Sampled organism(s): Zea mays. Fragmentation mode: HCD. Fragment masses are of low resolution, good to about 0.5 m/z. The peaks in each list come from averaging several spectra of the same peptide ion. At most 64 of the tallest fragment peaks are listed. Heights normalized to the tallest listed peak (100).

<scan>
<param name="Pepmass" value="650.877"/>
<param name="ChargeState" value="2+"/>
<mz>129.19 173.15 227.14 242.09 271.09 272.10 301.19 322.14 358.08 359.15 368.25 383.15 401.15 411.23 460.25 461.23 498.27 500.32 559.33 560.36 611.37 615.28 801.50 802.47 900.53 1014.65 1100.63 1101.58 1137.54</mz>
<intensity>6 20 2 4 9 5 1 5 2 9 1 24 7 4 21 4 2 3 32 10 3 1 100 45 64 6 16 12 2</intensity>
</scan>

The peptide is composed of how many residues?
Number of residues: 12.

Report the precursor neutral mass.
1299.739 Da, i.e. (m/z − 1.00728) × 2.

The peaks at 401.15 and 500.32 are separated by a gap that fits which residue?
The separation is 99.17, consistent with valine (V) at residue mass 99.07.

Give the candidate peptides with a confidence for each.
EASLVEIVTAIR, 99%

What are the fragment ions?
359.15 y3; 460.25 y4; 559.33 y5; 801.50 y7; 900.53 y8; 1100.63 y10; 401.15 b4; 500.32 b5; 498.27 y9-H2O++; 383.15 b4-H2O; 611.37 b6-H2O; 173.15 a2; 271.09 y2-NH3 or b3-NH3; 461.23 y4 isotope; 560.36 y5 isotope; 802.47 y7 isotope; 1101.58 y10 isotope

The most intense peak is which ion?
It is y7 at m/z 801.50: the last 7 residues (EIVTAIR), charge 1+.

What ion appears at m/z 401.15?
Peak m/z 401.15 -> b4: the first 4 residues (EASL), charge 1+.